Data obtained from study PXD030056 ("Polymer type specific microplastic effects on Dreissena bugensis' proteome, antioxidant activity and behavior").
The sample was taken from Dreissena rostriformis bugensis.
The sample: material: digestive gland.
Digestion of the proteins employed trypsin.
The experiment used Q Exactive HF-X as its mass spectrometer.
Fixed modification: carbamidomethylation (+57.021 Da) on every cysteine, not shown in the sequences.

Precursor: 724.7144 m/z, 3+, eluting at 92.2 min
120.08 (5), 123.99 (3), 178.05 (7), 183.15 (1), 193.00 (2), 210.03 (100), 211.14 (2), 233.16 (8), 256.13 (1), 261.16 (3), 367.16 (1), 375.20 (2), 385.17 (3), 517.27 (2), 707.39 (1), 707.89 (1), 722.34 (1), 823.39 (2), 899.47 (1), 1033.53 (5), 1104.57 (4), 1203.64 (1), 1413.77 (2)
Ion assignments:
F immonium 120.08
a(2) 233.16
int(PGT) 256.13
b(2) 261.16
b(3) 375.20
int(PGTE) 385.17
y(9)^2 517.27
y(13)^2 707.39
y(6) 722.34
y(7) 823.39
y(17)^2 899.47
y(9) 1033.53
y(10) 1104.57
y(11) 1203.64
y(13) 1413.77
Best hit: FINPGTEPLVAPITHSSTYK - 90%
Monoisotopic mass: 2171.1263 Da
Error: -2.3 ppm
Explained intensity: 26%
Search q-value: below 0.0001
Protein: plant cystathionine gamma-synthase (DPMN_106854, A0A9D4K5P1)
Precursor neutral mass: 2171.121 Da
Residues the ladder does not order: F1-I2, P4-E7, P8-L9, P12-I13, H15-K20